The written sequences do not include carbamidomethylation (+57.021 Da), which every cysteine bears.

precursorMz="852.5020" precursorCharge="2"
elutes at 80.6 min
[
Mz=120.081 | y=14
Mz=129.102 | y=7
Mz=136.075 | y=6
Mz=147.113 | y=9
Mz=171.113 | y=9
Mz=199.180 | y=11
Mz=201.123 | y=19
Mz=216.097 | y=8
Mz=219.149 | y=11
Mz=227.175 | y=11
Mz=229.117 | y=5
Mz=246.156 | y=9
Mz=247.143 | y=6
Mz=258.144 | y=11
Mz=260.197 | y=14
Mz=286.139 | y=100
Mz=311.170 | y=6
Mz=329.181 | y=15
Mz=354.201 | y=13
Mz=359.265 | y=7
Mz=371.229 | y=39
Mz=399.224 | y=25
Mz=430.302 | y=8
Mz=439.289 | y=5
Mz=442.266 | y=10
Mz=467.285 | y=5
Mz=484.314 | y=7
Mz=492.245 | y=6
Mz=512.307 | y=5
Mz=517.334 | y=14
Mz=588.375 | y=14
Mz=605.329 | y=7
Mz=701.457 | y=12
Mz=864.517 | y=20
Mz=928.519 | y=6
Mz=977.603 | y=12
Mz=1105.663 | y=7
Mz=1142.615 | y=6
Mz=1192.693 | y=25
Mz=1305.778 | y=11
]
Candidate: LGDILSQLYLASAVLK
Posterior probability: 99%
Close rivals: none
PTMs: none | Elemental formula: C79H134N18O23 | Bond coverage: 14 of 15 | Residues the ladder does not order: L1-G2
Assignments:
147.113  y1
260.197  y2
359.265  y3
430.302  y4
517.334  y5
588.375  y6
701.457  y7
864.517  y8
977.603  y9
1105.663  y10
1192.693  y11
1305.778  y12
171.113  b2
286.139  b3
399.224  b4
512.307  b5
129.102  y1-H2O
258.144  a3
371.229  a4
484.314  a5
199.180  int IL-CO
201.123  int LS
216.097  int SQ
227.175  int IL
229.117  int DI
311.170  int LSQ-H2O
329.181  int LSQ
442.266  int ILSQ
492.245  int SQLY
136.075  immonium Y

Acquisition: organism=Escherichia coli. The protein sample was treated with trypsin for digestion. Instrument and fragmentation method: Q Exactive, HCD.